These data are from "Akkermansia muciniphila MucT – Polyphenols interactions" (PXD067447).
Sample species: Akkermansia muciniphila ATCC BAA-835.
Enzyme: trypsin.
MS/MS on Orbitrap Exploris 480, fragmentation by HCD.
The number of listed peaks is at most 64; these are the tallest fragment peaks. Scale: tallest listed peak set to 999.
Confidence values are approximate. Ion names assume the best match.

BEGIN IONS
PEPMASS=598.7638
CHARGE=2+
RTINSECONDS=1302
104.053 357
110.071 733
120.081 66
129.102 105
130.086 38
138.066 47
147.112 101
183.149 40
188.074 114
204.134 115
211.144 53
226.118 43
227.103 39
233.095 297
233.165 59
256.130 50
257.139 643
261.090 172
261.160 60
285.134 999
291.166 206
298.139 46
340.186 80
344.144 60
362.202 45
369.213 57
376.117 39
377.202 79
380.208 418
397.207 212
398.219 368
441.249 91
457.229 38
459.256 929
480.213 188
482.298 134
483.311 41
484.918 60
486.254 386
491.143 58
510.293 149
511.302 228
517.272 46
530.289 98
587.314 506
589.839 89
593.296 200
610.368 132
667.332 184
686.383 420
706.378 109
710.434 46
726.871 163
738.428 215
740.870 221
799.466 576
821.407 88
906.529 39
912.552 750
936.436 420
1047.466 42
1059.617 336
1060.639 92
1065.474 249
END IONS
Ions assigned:
* 147.11 = y1
* 377.20 = y3
* 480.21 = y4
* 593.30 = y5
* 706.38 = y6
* 821.41 = y7
* 936.44 = y8
* 1065.47 = y9
* 261.09 = b2
* 376.12 = b3
* 491.14 = b4
* 129.10 = y1-H2O
* 130.09 = y1-NH3
* 1047.47 = y9-H2O
* 233.10 = a2
* 104.05 = imm M
Assignment: MEDDIICTEK (99%)
Molecular formula: C48H81N11O20S2 | Theoretical neutral mass: 1195.5101 Da | Explained intensity: 19% | Bond coverage: 8 of 9 | Source protein: PUR-alpha/beta/gamma DNA/RNA-binding (Amuc_2038, B2UP77) | Residues: 1-10 | Observed mass: 1195.513 Da | Order taken from the database: T8-E9
Apparently also in the isolation window: HFILVGAPASGK, charge 2, m/z 598.84; its peaks: y2 204.13, b2 285.13, y3 291.17, y4 362.20, b3 398.22, y5 459.26, b4 511.30, y6 530.29, y7 587.31, b5 610.37, y8 686.38, b7 738.43, y9 799.47, y10 912.55, y11 1059.62